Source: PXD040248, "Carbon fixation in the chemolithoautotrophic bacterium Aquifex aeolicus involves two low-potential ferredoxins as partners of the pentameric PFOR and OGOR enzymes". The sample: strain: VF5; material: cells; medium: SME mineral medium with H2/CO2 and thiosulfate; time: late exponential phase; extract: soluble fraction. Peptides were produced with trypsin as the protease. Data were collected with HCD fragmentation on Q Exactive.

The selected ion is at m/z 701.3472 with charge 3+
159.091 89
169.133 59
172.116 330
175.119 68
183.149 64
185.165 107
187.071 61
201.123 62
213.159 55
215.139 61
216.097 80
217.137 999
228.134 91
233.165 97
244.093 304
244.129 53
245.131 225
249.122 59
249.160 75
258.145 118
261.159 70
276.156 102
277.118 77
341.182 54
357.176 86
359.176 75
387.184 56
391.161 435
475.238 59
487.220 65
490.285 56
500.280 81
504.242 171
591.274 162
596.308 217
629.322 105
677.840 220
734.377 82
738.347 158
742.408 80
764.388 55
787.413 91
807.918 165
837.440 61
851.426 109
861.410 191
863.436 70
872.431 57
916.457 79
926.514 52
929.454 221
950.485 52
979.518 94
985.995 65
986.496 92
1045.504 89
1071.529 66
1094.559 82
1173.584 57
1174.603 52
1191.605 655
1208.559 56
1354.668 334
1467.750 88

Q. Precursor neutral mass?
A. Taking the proton mass 1.00728 off the m/z and then multiplying by 3 gives 2101.020 Da.

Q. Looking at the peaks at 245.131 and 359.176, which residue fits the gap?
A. The separation is 114.045, consistent with asparagine (N) at residue mass 114.043.

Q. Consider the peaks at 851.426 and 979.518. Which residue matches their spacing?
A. The residue mass of lysine (K) is 128.095, which matches the gap of 128.092.

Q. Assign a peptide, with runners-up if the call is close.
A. MLNEFIYPDKIFWEEK
ID confidence: near certain

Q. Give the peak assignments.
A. 276.156 -> y2, 591.274 -> y4, 738.347 -> y5, 851.426 -> y6, 979.518 -> y7, 1094.559 -> y8, 1191.605 -> y9, 596.308 -> y9(2+), 1354.668 -> y10, 677.840 -> y10(2+), 1467.750 -> y11, 734.377 -> y11(2+), 807.918 -> y12(2+), 872.431 -> y13(2+), 929.454 -> y14(2+), 985.995 -> y15(2+), 245.131 -> b2, 359.176 -> b3, 258.145 -> y2-18, 387.184 -> y3-18, 1173.584 -> y9-18, 863.436 -> y13-18(2+), 217.137 -> a2, 216.097 -> internal-NE-28, 228.134 -> internal-LN, 233.165 -> internal-FI-28, 244.093 -> internal-NE, 244.129 -> internal-DK, 249.122 -> internal-EF-28, 261.159 -> internal-FI, 277.118 -> internal-EF, 341.182 -> internal-PDK, 357.176 -> internal-LNE, 391.161 -> internal-NEF, 504.242 -> internal-LNEF, 787.413 -> internal-PDKIFW, 159.091 -> imm(W), 986.496 -> y15(2+)+i

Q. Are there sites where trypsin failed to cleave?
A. Missed cleavage count: 1; located after K10.

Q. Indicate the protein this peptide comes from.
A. DNA-directed RNA polymerase subunit alpha (rpoA, O66483), residues 1 to 16.